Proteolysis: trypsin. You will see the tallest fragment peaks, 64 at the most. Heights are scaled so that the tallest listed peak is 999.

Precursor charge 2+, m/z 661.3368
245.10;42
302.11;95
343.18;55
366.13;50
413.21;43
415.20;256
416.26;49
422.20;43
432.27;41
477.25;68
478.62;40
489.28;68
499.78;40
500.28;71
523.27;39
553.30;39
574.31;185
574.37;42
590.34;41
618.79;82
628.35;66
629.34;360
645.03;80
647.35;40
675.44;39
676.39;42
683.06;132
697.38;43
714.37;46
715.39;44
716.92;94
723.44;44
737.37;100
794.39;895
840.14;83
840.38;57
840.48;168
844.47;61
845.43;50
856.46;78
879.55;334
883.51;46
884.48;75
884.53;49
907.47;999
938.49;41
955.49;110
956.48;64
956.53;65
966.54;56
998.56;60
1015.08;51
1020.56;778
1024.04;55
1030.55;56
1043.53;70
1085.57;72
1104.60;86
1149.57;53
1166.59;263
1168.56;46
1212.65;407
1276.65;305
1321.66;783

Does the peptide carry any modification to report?
Affirmative: carbamidomethylation on the N-terminus and oxidation on M2.

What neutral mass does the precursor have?
M = (m/z − 1.00728) × 2 = 1320.659 Da.

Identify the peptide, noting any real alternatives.
[Carbamidomethyl]-PM[Oxidation]ILGYWNVR
Posterior probability: 0.85

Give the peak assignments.
* 907.47 = y7
* 794.39 = y6
* 1321.66 = p
* 1020.56 = y8
* 629.34 = p-CH4SO++
* 415.20 = b3
* 574.31 = y4
* 737.37 = y5
* 302.11 = b2

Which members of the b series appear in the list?
b2 and b3.